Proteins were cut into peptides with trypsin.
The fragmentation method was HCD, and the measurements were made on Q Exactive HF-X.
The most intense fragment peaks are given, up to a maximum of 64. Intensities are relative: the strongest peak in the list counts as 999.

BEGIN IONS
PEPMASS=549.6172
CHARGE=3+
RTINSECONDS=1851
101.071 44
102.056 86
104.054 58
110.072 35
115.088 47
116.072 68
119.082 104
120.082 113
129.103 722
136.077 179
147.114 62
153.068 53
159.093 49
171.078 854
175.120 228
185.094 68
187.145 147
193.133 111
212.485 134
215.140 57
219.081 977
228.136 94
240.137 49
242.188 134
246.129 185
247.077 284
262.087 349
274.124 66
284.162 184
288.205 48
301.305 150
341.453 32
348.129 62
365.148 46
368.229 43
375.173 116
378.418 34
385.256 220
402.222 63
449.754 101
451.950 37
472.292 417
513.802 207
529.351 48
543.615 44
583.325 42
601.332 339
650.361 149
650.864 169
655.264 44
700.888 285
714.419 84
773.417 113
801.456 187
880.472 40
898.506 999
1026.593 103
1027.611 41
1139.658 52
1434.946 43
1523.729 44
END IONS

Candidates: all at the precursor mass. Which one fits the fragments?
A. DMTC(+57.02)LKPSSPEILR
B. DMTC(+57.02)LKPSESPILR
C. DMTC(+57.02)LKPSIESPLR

C. Tally of matched b and y ions: 14 for A, 14 for B and 17 for C.

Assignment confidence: near certain
Peak annotations: imm(E) = 102.056, imm(M) = 104.054, y1 = 175.120, int. PS = 185.094, y3(2+) = 193.133, a2 = 219.081, y4-17(2+) = 228.136, int. LK = 242.188, int. C(+57.02)L-28 = 246.129, b2 = 247.077, int. TC(+57.02) = 262.087, int. C(+57.02)L = 274.124, y2 = 288.205, b3 = 348.129, y3-17 = 368.229, b6(2+) = 375.173, y3 = 385.256, int. C(+57.02)LK = 402.222, y8(2+) = 449.754, y4 = 472.292, y9(2+) = 513.802, precursor-18(3+) = 543.615, y5-18 = 583.325, y5 = 601.332, y11(2+) = 650.361, y11(2+)+i = 650.864, y12(2+) = 700.888, y6 = 714.419, y7 = 801.456, y8 = 898.506, y9 = 1026.593